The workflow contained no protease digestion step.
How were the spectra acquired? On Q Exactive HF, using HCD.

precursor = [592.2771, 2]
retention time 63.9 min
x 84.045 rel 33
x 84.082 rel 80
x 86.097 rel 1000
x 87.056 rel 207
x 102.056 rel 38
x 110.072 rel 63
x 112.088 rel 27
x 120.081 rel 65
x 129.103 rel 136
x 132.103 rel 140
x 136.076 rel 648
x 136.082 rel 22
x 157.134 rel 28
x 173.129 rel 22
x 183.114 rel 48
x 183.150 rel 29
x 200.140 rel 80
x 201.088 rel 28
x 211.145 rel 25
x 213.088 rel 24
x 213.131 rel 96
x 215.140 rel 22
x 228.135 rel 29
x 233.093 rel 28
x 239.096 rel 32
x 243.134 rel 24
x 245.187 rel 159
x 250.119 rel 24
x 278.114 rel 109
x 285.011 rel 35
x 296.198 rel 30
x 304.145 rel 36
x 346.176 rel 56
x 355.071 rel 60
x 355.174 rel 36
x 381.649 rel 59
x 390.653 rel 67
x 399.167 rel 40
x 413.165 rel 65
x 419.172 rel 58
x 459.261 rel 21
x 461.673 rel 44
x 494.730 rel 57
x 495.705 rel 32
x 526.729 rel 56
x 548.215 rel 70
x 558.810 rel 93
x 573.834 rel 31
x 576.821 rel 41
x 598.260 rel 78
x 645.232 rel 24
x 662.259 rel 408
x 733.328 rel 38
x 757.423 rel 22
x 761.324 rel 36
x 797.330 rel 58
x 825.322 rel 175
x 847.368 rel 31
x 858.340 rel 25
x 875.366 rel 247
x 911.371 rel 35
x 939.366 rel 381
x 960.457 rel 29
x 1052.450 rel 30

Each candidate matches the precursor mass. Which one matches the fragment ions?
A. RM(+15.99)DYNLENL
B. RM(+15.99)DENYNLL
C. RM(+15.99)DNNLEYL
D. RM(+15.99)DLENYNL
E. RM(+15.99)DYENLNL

B
Matches (b and y ions) = 5 for A, 11 for B, 5 for C, 5 for D and 7 for E.

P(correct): 99%
Fragment annotation:
m/z 86.097: immonium L/I
m/z 136.076: immonium Y
m/z 662.259: b5
m/z 939.366: b7
m/z 875.366: b7-CH4SO
m/z 87.056: immonium N
m/z 825.322: b6
m/z 245.187: y2
m/z 132.103: y1
m/z 278.114: int NY
m/z 200.140: int NL-CO
m/z 598.260: b5-CH4SO
m/z 548.215: b4
m/z 413.165: b6²⁺
m/z 419.172: b3
m/z 797.330: a6
m/z 526.729: b8²⁺
m/z 461.673: b7-NH3²⁺
m/z 102.056: immonium E
m/z 761.324: b6-CH4SO
m/z 355.174: b3-CH4SO
m/z 304.145: b2
m/z 911.371: a7
m/z 84.045: immonium E-H2O
m/z 1052.450: b8
m/z 228.135: int NL
m/z 112.088: immonium R-NH3
m/z 645.232: b5-NH3
m/z 250.119: int NY-CO